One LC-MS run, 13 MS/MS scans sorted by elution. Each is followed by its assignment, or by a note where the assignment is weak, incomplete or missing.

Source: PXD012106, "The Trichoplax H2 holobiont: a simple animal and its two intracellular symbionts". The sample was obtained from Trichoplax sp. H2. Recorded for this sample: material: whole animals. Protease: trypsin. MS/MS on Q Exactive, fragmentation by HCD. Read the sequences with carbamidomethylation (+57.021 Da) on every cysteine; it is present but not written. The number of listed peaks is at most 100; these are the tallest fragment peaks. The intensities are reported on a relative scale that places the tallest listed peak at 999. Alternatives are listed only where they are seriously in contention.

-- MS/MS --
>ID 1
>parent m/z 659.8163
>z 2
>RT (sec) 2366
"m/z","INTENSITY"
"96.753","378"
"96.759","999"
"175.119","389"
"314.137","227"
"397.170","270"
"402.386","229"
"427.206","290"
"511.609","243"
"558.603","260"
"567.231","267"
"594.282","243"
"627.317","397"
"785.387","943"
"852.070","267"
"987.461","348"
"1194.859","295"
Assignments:
- 175.119: y(1)+
- 314.137: b(3)-H2O+
- 427.206: y(3)+
- 627.317: y(5)+
- 785.387: y(7)+
Sequences that fit: {"ETTTTSASLHDR": "probable"}

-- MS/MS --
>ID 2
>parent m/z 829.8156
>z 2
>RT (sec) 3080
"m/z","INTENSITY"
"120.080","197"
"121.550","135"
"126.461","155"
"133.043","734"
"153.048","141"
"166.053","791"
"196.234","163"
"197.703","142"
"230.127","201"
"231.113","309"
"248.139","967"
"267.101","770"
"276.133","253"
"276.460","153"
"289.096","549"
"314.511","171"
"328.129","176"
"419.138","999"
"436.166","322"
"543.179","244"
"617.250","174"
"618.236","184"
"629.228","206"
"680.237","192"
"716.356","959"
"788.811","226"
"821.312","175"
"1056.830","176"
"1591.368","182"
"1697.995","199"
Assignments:
- 120.080: Imm-F
- 133.043: Imm-C(cam)
- 166.053: y(1)+
- 248.139: a(2)+
- 267.101: y(2)+
- 276.133: b(2)+
- 289.096: int CQ
- 419.138: b(3)-NH3+
- 436.166: b(3)+
- 543.179: y(4)+
- 617.250: b(5)-H2O+
- 618.236: b(5)-NH3+
- 680.237: y(5)+
- 821.312: parent-NH3++
Sequences that fit: {"QFCQANTEHM[Oxidation]ETM[Oxidation]": "confident"}

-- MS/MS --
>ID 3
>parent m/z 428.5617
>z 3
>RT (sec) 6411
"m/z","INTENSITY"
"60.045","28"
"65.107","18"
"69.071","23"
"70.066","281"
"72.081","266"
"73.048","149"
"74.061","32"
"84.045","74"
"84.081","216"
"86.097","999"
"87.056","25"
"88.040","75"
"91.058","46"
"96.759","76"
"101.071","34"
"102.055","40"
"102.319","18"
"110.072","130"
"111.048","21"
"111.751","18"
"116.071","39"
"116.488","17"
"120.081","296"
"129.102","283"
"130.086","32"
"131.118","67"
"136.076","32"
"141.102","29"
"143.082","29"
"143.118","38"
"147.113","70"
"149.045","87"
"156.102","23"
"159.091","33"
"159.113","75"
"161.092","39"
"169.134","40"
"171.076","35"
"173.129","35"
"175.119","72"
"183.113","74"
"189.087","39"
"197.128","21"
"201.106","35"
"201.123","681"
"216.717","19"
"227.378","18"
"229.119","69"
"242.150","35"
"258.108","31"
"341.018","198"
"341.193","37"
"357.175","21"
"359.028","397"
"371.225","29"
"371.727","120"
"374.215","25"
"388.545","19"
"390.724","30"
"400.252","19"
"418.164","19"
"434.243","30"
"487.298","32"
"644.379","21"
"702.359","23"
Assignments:
- 60.045: Imm-S
- 72.081: Imm-V
- 74.061: Imm-T
- 84.045: Imm-Q-NH3
- 86.097: Imm-L/I
- 88.040: a(1)+
- 101.071: Imm-Q
- 110.072: Imm-H
- 161.092: int ST-CO
- 171.076: int ST-H2O
- 175.119: y(1)+
- 189.087: int ST
- 201.123: a(2)+
- 229.119: b(2)+
- 242.150: int LQ
- 341.193: y(6)++
- 374.215: y(3)+
- 390.724: y(7)++
- 434.243: y(8)++
- 487.298: y(4)+
Sequences that fit: {"DLSTSVGHLQAR": "confident"}

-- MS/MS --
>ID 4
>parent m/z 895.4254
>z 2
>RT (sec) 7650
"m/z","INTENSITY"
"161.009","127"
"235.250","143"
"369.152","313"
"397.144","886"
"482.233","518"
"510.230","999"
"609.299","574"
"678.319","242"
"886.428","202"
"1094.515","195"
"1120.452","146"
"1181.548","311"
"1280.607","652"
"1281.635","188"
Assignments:
- 369.152: a(4)+
- 397.144: b(4)+
- 482.233: a(5)+
- 510.230: b(5)+
- 609.299: b(6)+
- 678.319: b(7)-H2O+
- 886.428: parent-H2O++
- 1094.515: y(10)+
- 1181.548: y(11)+
- 1280.607: y(12)+
Sequences that fit: {"SGDHIVSVNDVYGGTNR": "probable"}

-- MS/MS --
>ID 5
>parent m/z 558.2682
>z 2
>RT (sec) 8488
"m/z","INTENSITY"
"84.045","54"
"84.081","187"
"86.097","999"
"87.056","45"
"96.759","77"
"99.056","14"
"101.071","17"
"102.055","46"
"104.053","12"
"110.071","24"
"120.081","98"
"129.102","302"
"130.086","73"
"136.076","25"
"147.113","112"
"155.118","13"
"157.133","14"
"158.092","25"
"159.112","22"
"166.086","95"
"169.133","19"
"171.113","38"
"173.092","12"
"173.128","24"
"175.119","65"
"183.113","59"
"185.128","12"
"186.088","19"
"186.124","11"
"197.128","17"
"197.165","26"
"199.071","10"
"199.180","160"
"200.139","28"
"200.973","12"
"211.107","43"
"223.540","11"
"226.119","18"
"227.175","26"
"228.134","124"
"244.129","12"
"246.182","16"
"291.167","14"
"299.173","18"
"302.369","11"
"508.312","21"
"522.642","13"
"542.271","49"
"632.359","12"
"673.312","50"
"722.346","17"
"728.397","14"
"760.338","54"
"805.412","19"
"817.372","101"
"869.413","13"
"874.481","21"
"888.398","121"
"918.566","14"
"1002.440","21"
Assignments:
- 86.097: Imm-L/I
- 87.056: Imm-N
- 104.053: Imm-M
- 120.081: Imm-F
- 136.076: Imm-Y
- 158.092: y(1)-NH3+
- 175.119: y(1)+
- 186.088: int NA
- 200.139: a(2)+
- 211.107: b(2)-NH3+
- 228.134: b(2)+
- 299.173: b(3)+
- 542.271: y(4)+
- 673.312: y(5)+
- 760.338: y(6)+
- 817.372: y(7)+
- 888.398: y(8)+
- 1002.440: y(9)+
Sequences that fit: {"INAGSMGFYR": "confident"}

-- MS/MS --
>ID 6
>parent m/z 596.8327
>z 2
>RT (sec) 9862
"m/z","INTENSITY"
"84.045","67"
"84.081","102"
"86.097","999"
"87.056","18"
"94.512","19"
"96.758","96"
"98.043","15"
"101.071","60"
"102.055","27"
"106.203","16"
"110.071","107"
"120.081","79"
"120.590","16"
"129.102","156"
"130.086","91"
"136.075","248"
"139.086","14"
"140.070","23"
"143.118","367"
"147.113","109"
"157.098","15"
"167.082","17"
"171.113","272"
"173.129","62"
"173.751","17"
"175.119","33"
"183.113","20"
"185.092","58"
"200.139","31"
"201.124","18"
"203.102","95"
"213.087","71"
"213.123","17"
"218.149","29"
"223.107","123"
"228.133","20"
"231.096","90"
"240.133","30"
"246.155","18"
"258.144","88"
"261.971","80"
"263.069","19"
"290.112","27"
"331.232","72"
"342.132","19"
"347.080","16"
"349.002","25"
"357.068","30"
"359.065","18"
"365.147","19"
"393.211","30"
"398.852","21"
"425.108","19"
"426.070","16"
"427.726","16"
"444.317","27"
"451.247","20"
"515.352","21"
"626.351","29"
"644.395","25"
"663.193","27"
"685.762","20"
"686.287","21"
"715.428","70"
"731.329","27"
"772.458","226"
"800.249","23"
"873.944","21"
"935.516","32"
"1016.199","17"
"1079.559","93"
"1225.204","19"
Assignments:
- 84.045: Imm-E-H2O
- 84.081: Imm-K-NH3
- 86.097: Imm-L/I
- 102.055: Imm-E
- 129.102: y(1)-H2O+
- 130.086: y(1)-NH3+
- 136.075: Imm-Y
- 143.118: a(2)+
- 147.113: y(1)+
- 171.113: b(2)+
- 200.139: y(2)-H2O+
- 201.124: y(2)-NH3+
- 218.149: y(2)+
- 240.133: b(3)-H2O+
- 258.144: b(3)+
- 331.232: y(3)+
- 365.147: int GSYG
- 444.317: y(4)+
- 515.352: y(5)+
- 644.395: y(6)+
- 715.428: y(7)+
- 731.329: b(8)-H2O+
- 772.458: y(8)+
- 935.516: y(9)+
- 1079.559: y(11)+
Sequences that fit: {"IGSYGAEAILAK": "confident"}

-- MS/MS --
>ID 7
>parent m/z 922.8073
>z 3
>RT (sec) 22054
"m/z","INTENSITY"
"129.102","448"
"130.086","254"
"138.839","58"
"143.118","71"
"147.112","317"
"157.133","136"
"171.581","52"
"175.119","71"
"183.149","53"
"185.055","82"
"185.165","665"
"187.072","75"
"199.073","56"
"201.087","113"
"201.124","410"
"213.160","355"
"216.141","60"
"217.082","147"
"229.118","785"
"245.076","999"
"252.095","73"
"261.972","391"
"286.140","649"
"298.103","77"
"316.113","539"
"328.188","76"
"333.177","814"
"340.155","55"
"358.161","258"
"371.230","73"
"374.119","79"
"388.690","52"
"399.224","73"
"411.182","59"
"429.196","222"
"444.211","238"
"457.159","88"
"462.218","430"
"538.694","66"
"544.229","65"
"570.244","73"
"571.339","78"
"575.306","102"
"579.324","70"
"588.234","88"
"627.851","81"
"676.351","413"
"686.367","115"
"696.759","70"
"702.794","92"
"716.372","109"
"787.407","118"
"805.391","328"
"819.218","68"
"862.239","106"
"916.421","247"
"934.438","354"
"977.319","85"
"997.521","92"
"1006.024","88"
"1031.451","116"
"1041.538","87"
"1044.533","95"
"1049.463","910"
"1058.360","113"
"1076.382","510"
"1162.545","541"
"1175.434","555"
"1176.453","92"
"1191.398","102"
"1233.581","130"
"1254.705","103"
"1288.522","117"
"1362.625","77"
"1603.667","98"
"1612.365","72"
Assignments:
- 175.119: y(1)+
- 201.124: a(2)+
- 229.118: b(2)+
- 286.140: b(3)+
- 371.230: a(4)+
- 399.224: b(4)+
- 579.324: y(4)+
- 627.851: y(11)++
- 997.521: y(19)-NH3++
- 1006.024: y(19)++
- 1041.538: y(20)++
- 1254.705: y(11)+
Sequences that fit: {"DLGLAQSAANATNSPTPLGSLAHQLYR": "probable"}

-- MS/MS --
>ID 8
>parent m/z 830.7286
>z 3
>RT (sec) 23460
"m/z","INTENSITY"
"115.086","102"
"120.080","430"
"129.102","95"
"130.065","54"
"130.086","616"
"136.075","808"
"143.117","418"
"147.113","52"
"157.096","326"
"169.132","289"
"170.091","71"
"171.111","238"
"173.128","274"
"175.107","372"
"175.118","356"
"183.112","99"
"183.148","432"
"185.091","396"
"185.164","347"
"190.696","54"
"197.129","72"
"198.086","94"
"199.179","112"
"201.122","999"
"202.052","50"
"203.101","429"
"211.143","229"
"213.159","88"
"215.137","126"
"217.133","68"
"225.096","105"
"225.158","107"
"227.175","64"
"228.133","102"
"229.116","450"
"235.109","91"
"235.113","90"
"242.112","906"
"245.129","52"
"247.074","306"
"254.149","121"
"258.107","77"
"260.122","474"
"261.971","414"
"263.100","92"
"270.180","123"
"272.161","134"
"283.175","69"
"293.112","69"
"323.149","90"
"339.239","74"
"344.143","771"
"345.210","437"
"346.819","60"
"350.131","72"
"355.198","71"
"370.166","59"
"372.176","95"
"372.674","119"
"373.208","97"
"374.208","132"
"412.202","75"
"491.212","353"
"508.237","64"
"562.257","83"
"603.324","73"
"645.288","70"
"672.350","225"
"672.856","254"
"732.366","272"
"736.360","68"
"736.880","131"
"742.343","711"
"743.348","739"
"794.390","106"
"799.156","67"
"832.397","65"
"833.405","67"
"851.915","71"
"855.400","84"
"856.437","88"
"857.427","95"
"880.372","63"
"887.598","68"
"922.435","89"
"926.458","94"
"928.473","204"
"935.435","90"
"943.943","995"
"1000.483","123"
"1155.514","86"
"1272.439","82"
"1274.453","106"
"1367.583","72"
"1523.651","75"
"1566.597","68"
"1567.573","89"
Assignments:
- 120.080: Imm-F
- 175.118: y(1)+
- 201.122: a(2)+
- 229.116: b(2)+
- 344.143: b(3)+
- 491.212: b(4)+
- 603.324: y(5)+
- 672.350: y(11)++
- 672.856: y(11)++ isotope
- 732.366: y(6)+
- 736.880: y(12)++
- 794.390: y(13)++
- 943.943: y(16)++
- 1000.483: y(17)++
Sequences that fit: {"DIDFLPSDDENRLLDEVMTPR": "confident"}

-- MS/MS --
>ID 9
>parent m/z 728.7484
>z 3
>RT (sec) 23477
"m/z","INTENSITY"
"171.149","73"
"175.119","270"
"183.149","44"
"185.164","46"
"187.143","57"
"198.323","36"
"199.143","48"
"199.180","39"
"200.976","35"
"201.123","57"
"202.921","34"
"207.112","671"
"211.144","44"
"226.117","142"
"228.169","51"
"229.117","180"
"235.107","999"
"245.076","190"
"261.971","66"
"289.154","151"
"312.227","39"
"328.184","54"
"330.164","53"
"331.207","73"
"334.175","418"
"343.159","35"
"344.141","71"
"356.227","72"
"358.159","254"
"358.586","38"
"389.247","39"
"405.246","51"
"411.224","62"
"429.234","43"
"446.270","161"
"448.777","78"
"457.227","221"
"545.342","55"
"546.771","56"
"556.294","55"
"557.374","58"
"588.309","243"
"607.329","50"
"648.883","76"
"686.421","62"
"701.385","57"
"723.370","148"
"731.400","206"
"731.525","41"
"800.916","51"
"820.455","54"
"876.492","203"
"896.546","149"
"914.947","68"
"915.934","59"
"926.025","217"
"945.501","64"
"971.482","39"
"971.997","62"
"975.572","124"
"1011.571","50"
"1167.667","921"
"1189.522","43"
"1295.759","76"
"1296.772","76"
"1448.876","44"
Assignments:
- 171.149: int VV-CO
- 175.119: y(1)+
- 183.149: int PL-CO
- 199.143: int VV
- 201.123: int LD-CO
- 207.112: a(2)+
- 211.144: int PL
- 228.169: int VK
- 229.117: int LD
- 235.107: b(2)+
- 245.076: int DE
- 312.227: int VVL
- 328.184: int VLD
- 331.207: y(3)+
- 334.175: b(3)+
- 344.141: int DEV
- 358.159: int LDE
- 448.777: y(8)++
- 457.227: int VLDE
- 557.374: y(5)+
- 686.421: y(6)+
- 876.492: y(16)++
- 896.546: y(8)+
- 926.025: y(17)++
- 975.572: y(18)++
- 1167.667: y(11)+
- 1295.759: y(12)+
- 1296.772: y(12)+ isotope
Sequences that fit: {"YAVVLDEVKPSSPLELLGVR": "confident"}

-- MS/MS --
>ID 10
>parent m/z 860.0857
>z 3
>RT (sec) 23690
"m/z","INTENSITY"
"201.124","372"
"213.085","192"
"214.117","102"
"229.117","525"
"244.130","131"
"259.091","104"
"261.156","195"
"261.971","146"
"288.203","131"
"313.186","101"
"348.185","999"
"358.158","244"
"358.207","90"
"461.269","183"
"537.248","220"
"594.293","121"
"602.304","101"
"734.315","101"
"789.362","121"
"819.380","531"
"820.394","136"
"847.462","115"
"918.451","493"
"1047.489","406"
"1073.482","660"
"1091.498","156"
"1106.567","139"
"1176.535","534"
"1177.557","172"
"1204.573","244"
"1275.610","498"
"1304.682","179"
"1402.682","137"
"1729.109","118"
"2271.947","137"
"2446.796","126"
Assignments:
- 201.124: int SL
- 214.117: int VN
- 229.117: int VE
- 244.130: y(2)-NH3+
- 259.091: int EE
- 261.156: y(2)+
- 348.185: y(3)+
- 358.158: int VEE
- 461.269: y(4)+
- 819.380: y(7)+
- 918.451: y(8)+
- 1047.489: y(9)+
- 1073.482: b(10)-H2O+
- 1091.498: b(10)+
- 1176.535: y(10)+
- 1204.573: b(11)+
- 1275.610: y(11)+
Sequences that fit: {"LGIQNSDEFSLVVEEVNDEISNK": "probable"}

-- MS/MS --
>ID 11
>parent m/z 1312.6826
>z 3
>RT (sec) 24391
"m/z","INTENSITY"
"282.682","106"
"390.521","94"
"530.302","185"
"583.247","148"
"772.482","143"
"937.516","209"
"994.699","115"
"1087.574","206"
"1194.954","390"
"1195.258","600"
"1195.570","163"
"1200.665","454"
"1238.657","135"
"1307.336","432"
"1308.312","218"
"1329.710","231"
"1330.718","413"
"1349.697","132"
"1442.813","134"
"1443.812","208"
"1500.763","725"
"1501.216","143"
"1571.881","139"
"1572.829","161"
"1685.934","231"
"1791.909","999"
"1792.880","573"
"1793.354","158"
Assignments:
- 530.302: y(4)+
- 937.516: b(8)+
- 1087.574: y(9)+
- 1200.665: y(10)+
- 1329.710: y(11)+
- 1442.813: y(12)+
- 1443.812: y(12)+ isotope
Sequences that fit: {"ILKPNNEQPDEFEQSVAQAILELELNSDLKNQLR": "possible"}

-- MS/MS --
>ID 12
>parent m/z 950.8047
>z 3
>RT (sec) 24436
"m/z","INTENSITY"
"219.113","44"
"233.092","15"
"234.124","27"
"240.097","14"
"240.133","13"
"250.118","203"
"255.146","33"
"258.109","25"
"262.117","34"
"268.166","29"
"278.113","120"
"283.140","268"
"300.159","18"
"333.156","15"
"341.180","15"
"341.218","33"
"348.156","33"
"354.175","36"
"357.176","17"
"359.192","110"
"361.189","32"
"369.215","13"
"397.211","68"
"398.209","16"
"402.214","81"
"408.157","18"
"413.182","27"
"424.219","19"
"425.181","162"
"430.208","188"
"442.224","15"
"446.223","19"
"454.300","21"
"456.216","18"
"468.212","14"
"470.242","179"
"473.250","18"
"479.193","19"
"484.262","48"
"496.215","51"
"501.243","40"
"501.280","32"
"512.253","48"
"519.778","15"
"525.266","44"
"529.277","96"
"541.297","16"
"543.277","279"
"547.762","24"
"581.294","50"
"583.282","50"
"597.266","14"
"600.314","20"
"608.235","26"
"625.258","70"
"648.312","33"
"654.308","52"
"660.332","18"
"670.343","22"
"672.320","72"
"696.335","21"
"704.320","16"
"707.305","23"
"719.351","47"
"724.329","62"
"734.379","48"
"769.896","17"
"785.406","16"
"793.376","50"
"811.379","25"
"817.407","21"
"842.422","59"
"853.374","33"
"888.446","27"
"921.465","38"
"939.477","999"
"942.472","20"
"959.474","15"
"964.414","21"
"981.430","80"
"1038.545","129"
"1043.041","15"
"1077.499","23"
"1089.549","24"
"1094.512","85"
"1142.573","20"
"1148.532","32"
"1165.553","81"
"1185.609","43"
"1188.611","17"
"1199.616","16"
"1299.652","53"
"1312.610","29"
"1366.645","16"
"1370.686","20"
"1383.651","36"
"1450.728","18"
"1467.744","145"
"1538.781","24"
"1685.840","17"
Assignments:
- 219.113: int FA
- 234.124: int NF-CO
- 240.097: int EQ-H2O
- 240.133: int APA
- 250.118: a(2)+
- 258.109: int EQ
- 262.117: int NF
- 268.166: int PGI
- 278.113: b(2)+
- 283.140: int PAN
- 333.156: int ANF
- 341.180: y(3)-H2O+
- 348.156: int FAE
- 354.175: int APAN
- 357.176: int VEQ
- 359.192: y(3)+
- 361.189: int NFV
- 408.157: b(3)-NH3+
- 425.181: b(3)+
- 430.208: int PANF
- 446.223: y(4)+
- 470.242: y(9)++
- 479.193: b(4)-NH3+
- 496.215: b(4)+
- 519.778: y(10)++
- 525.266: y(5)-H2O+
- 529.277: int PANFV
- 543.277: y(5)+
- 581.294: int PGIEPS
- 597.266: a(5)+
- 608.235: b(5)-NH3+
- 625.258: b(5)+
- 654.308: y(6)-H2O+
- 672.320: y(6)+
- 696.335: a(6)+
- 707.305: b(6)-NH3+
- 724.329: b(6)+
- 734.379: y(14)++
- 769.896: y(15)++
- 785.406: y(7)+
- 842.422: y(8)+
- 853.374: b(7)+
- 921.465: y(9)-H2O+
- 939.477: y(9)+
- 964.414: b(8)-NH3+
- 981.430: b(8)+
- 1038.545: y(10)+
- 1077.499: b(9)-NH3+
- 1094.512: b(9)+
- 1148.532: b(10)-NH3+
- 1165.553: b(10)+
- 1185.609: y(11)+
- 1299.652: y(12)+
- 1312.610: b(11)+
- 1366.645: b(12)-NH3+
- 1370.686: y(13)+
- 1383.651: b(12)+
- 1450.728: y(14)-NH3+
- 1467.744: y(14)+
- 1538.781: y(15)+
- 1685.840: y(16)+
Sequences that fit: {"NYFAEVEQIAFAPANFVPGIEPSPDK": "confident"}

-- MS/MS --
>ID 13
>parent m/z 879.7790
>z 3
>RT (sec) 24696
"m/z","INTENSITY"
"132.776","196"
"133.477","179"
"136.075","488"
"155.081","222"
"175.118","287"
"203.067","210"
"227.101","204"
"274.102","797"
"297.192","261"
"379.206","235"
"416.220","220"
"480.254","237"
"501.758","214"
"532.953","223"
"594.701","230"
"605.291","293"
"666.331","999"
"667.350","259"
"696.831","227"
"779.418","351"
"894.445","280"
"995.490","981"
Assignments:
- 155.081: int PG
- 175.118: y(1)+
- 203.067: b(2)+
- 274.102: b(3)+
- 379.206: y(3)+
- 480.254: y(4)+
- 605.291: b(6)+
- 666.331: y(5)+
- 779.418: y(6)+
- 894.445: y(7)+
- 995.490: y(8)+
Sequences that fit: {"SDAFIALPGGIGTVDEVTDIWTGFR": "probable"}